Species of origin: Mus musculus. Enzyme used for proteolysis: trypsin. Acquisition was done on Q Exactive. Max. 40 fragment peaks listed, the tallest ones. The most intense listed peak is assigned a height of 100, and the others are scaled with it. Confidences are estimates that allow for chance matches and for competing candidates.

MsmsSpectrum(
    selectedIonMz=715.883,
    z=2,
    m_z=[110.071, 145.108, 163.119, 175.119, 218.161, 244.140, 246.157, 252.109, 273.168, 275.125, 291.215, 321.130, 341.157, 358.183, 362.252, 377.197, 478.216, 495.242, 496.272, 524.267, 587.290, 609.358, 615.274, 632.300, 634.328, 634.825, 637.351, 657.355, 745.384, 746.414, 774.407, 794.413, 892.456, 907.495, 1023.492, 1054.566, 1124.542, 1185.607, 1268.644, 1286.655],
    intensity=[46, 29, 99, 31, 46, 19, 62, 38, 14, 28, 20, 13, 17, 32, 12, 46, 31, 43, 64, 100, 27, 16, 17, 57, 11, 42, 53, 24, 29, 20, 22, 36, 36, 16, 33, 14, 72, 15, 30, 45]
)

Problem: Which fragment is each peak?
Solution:
m/z 524.267: b3
m/z 496.272: a3
m/z 246.157: b1
m/z 637.351: b4
m/z 218.161: a1
m/z 377.197: b2
m/z 794.413: y5
m/z 145.108: cleaved tag
m/z 291.215: y1
m/z 907.495: y6
m/z 609.358: a4
m/z 1185.607: y8
m/z 1054.566: y7

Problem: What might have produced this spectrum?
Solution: (+144.10)-TMFLEIC(+57.02)TK(+144.10)
P(correct): 98%

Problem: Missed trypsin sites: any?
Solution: The peptide contains none.

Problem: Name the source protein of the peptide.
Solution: Complement C3 (C3, P01027), residues 1383 to 1391.

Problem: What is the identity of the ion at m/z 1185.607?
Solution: That peak, m/z 1185.607, is y8: the last 8 residues (MFLEICTK), charge 1+.

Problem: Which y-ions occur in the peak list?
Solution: y1, y5, y6, y7 and y8.